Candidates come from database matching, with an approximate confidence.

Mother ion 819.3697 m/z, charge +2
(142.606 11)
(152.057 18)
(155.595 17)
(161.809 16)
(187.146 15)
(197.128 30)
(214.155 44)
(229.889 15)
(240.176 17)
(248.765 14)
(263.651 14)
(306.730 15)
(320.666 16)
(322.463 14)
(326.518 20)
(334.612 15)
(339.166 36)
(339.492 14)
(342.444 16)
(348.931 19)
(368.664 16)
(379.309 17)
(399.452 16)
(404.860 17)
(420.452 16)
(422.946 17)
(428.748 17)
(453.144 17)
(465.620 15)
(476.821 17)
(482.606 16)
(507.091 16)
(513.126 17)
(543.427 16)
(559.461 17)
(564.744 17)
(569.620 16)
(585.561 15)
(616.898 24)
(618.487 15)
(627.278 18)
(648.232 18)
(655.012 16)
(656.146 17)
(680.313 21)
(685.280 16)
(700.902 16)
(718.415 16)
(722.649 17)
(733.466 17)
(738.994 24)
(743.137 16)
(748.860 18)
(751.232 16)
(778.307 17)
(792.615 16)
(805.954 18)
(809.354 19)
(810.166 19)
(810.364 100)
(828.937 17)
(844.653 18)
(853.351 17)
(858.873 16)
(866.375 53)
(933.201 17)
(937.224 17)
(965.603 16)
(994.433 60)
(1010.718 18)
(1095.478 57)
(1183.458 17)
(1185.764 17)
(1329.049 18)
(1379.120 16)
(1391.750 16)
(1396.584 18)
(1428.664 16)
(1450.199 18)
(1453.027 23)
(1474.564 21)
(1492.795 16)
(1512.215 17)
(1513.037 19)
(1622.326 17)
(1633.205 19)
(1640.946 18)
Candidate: QIDWTQGENNNYR
Certainty: very strong, 99%
Modified residues: none
Monoisotopic mass: 1636.7230 Da
Error: +1.1 ppm
Intensity explained: 25%
Backbone bonds with an ion: 6 of 12
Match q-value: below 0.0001
Precursor neutral mass: 1636.725 Da
Order not shown by the fragments: Q1-I2, D3-W4, N9-R13
Peak identities:
precursor-H2O++ 810.364
y8+ 994.433
y9+ 1095.478
y7+ 866.375
a2+ 214.155
b3-H2O+ 339.166
y5+ 680.313
y6+ 809.354
y11+ 1396.584
b5-NH3+ 627.278

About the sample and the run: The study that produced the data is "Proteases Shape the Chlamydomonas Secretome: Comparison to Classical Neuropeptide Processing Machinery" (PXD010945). The sample material stems from Chlamydomonas reinhardtii. Recorded for this sample: material: soluble secretome of mating gametes; extract: SDS-PAGE gel slice, tryptic digest. Enzyme: trypsin. Instrument for these spectra: Orbitrap Fusion.